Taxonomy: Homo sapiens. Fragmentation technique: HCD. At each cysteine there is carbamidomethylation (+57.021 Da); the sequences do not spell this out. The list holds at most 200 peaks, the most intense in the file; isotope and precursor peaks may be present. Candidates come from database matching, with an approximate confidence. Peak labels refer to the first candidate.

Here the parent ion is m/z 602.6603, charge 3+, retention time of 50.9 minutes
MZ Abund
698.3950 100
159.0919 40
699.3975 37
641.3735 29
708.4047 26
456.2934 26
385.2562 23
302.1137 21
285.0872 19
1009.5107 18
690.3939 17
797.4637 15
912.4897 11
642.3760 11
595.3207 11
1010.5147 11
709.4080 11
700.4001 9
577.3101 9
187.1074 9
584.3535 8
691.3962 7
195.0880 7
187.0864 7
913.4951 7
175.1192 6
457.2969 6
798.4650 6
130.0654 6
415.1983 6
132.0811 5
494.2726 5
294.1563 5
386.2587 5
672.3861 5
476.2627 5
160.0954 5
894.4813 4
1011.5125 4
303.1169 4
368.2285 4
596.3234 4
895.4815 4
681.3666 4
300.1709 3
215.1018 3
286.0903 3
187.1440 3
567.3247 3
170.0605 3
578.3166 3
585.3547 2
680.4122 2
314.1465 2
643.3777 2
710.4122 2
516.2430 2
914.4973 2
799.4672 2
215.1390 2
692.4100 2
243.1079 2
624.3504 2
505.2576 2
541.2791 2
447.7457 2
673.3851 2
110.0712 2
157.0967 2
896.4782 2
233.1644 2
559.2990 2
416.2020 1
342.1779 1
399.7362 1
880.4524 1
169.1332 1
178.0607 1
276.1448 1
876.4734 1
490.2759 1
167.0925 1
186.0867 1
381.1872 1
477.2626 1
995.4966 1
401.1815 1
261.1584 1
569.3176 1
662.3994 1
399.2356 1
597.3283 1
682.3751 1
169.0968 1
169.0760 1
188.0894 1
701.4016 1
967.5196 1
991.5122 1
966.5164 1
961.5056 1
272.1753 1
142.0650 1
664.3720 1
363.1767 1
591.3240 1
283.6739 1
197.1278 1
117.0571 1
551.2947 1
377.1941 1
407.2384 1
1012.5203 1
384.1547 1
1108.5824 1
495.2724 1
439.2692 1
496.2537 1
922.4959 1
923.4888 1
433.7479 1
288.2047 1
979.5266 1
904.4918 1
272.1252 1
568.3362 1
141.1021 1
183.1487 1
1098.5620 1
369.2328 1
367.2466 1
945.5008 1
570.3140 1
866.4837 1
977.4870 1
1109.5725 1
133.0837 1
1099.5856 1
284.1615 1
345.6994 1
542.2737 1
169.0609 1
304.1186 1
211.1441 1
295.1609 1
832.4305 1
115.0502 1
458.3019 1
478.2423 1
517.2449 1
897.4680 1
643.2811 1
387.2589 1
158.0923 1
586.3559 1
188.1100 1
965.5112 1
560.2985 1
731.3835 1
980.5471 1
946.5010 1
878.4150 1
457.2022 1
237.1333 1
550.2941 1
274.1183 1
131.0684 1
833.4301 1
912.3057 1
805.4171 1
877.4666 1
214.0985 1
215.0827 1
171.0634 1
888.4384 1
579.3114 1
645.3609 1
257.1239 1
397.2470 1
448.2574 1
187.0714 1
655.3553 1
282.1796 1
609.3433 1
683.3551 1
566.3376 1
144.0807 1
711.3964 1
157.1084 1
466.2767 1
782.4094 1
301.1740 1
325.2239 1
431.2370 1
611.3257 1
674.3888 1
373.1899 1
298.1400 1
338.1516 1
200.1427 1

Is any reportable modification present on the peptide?
No, there is none to report.

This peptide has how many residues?
The peptide is 17 residues long.

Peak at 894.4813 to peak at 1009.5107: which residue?
The spacing comes out at 115.0294. That corresponds to aspartate (D), residue mass 115.0269.

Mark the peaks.
y1 +R at 175.1192, y2 +L at 288.2047, y3 +P at 385.2562, y4 +A at 456.2934, y5 +Q at 584.3535, y6 +G at 641.3735, y7 +G at 698.3950, y8 +V at 797.4637, y8(2+) at 399.2356, y9 +D at 912.4897, y10 +W at 1098.5620, b2 +GH at 195.0880, b3 +V at 294.1563, b4 +S at 381.1872, b5 +L at 494.2726, b6 +T at 595.3207, b7 +L at 708.4047, b8 +W at 894.4813, b8(2+) at 447.7457, b9 +D at 1009.5107, b9(2+) at 505.2576, b10 +V at 1108.5824, y1-18 at 157.1084, y1-17 at 158.0923, y3-18 at 367.2466, y3-17 at 368.2285, y4-17 at 439.2692, y5-17 at 567.3247, y6-17 at 624.3504, y7-17 at 681.3666, y10-17(2+) at 541.2791, b3-18 at 276.1448, b4-18 at 363.1767, b5-18 at 476.2627, b6-18 at 577.3101, b7-18 at 690.3939, b7-18(2+) at 345.6994, b8-18 at 876.4734, b9-18(2+) at 496.2537, a2 at 167.0925, a5 at 466.2767, a7 at 680.4122, a8 at 866.4837, internal GG at 115.0502, internal AP-28 at 141.1021, internal VG at 157.0967, internal AP at 169.0968, internal PL-28 at 183.1487, internal GQ at 186.0867, internal VS at 187.1074, internal LT-28 at 187.1440, internal LT-18 at 197.1278, internal PL at 211.1441, internal DV at 215.1018, internal LT at 215.1390, internal HV at 237.1333, internal GGQ at 243.1079, internal GQA at 257.1239, internal DVG at 272.1252, internal LW-28 at 272.1753, internal WD-28 at 274.1183, internal APL at 282.1796, internal LW at 300.1709, internal WD at 302.1137, internal GGQA at 314.1465, internal VGGQ at 342.1779, internal WDV at 401.1815, internal LWD at 415.1983, internal TLWD at 516.2430, H immonium at 110.0712, W immonium at 159.0919, W immonium isotope at 160.0954, internal VS isotope at 188.1100, b3 isotope at 295.1609, internal LW isotope at 301.1740, internal WD isotope at 303.1169, internal WD 2nd isotope at 304.1186, y3-17 isotope at 369.2328, y3 isotope at 386.2587, y3 2nd isotope at 387.2589, internal LWD isotope at 416.2020, y4 isotope at 457.2969, y4 2nd isotope at 458.3019, b5-18 isotope at 477.2626, b5 isotope at 495.2724, internal TLWD isotope at 517.2449, b6-18 isotope at 578.3166, y5 isotope at 585.3547, y5 2nd isotope at 586.3559, b6 isotope at 596.3234, b6 2nd isotope at 597.3283, y6 isotope at 642.3760, y6 2nd isotope at 643.3777, y7-17 isotope at 682.3751, b7-18 isotope at 691.3962, y7 isotope at 699.3975, y7 2nd isotope at 700.4001, y7 3rd isotope at 701.4016, b7 isotope at 709.4080, b7 2nd isotope at 710.4122, y8 isotope at 798.4650, y8 2nd isotope at 799.4672, b8 isotope at 895.4815, b8 2nd isotope at 896.4782, y9 isotope at 913.4951, y9 2nd isotope at 914.4973, b9 isotope at 1010.5147, b9 2nd isotope at 1011.5125, b9 3rd isotope at 1012.5203

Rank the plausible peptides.
GHVSLTLWDVGGQAPLR
Posterior probability: 99%

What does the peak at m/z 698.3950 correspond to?
That peak, m/z 698.3950, is y7: the last 7 residues (GGQAPLR), charge 1+.

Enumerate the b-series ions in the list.
b2, b3, b4, b5, b6, b7, b8, b9 and b10.

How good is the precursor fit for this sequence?
That is an error of +0.4 ppm, since the calculated m/z is 602.6601.

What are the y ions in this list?
y1, y2, y3, y4, y5, y6, y7, y8, y9 and y10.